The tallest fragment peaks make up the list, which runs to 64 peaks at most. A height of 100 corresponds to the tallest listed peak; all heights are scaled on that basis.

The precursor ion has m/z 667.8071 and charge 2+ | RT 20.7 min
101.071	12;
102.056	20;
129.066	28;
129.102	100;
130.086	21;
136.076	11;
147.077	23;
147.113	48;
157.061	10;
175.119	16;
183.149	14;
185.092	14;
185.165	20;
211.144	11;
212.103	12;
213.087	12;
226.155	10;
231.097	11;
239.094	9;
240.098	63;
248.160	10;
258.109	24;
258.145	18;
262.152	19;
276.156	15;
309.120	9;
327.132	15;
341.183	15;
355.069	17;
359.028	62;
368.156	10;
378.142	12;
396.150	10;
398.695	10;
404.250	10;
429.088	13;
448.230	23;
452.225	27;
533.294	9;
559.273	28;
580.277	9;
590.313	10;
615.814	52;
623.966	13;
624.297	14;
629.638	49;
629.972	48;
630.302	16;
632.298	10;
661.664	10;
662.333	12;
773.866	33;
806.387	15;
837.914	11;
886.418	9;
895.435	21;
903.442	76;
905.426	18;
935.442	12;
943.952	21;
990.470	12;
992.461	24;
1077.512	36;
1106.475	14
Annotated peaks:
- 147.113: y1 +K
- 276.156: y2 +E
- 590.313: y5 +NSI
- 806.387: y7 +SE
- 903.442: y8 +P
- 452.225: y8^2
- 990.470: y9 +S
- 1077.512: y10 +S
- 258.109: b2 +EQ
- 129.102: y1-H2O
- 130.086: y1-NH3
- 258.145: y2-H2O
- 886.418: y8-NH3
- 240.098: b2-H2O
- 327.132: b3-H2O
- 102.056: a1
- 101.071: immonium Q
Call: EQSSPSENSIEK
Est. probability: 99%
Chemical formula: C53H87N15O25
Theoretical neutral mass: 1333.5998 Da
Precursor mass error: -0.1 ppm
Backbone bonds with an ion: 7 of 11
Taxon: Giardia intestinalis

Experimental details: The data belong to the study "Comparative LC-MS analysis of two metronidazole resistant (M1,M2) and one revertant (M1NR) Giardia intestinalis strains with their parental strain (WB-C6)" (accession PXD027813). The sample was sourced from Giardia lamblia ATCC 50803. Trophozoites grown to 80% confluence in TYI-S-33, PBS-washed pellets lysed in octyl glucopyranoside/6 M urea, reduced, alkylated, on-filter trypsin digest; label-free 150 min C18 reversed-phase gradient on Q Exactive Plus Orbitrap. Conditions of this sample: material: trophozoite cells; medium: TYI-S-33; strain: WB-C6; genotype: parental, metronidazole sensitive. Protease: trypsin. Spectra from Q Exactive Plus, fragmentation method HCD.